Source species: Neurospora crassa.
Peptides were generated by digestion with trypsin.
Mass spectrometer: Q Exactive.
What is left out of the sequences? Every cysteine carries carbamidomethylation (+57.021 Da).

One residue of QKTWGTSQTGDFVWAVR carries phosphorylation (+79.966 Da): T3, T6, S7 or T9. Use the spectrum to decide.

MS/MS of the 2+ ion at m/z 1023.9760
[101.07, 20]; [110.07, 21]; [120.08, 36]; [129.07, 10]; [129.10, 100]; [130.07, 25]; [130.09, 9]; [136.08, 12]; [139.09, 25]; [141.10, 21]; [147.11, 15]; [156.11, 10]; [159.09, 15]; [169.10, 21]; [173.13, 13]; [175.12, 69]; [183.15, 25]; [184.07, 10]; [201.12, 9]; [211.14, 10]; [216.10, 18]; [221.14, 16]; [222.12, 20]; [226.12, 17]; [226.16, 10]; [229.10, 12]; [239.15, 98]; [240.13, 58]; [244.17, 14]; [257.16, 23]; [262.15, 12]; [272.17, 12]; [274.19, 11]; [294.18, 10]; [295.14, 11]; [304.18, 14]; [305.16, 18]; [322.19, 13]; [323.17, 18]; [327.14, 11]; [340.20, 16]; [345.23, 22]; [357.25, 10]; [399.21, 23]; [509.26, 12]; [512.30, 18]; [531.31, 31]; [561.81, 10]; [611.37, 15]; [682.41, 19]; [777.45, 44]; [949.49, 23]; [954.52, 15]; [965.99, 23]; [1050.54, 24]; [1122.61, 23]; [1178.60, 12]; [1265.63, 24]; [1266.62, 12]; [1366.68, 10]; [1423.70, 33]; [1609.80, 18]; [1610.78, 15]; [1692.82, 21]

The fragment evidence, y12 at 1366.68, y13 at 1423.70 and y14 at 1609.80, agrees with T3 but not with T6. The site that agrees with y11 at 1265.63, y13 at 1423.70 and y14 at 1609.80 is T3 and not S7. Placement on T3 fits y9 at 1050.54, y11 at 1265.63 and y13 at 1423.70; placement on T9 does not. T3 carries the modification: QKT(ph)WGTSQTGDFVWAVR.

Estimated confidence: very high
Fragment assignments: 239.15 -> b2-H2O, 175.12 -> y1, 240.13 -> b2-NH3, 777.45 -> y6, 120.08 -> imm F, 1423.70 -> y13, 531.31 -> y4, 1265.63 -> y11, 1050.54 -> y9, 257.16 -> b2, 949.49 -> y8, 345.23 -> y3, 1692.82 -> y15-H3PO4, 101.07 -> a1, 1609.80 -> y14, 216.10 -> int. SQ, 340.20 -> b3-H3PO4, 159.09 -> imm W, 1178.60 -> y10, 274.19 -> y2, 1366.68 -> y12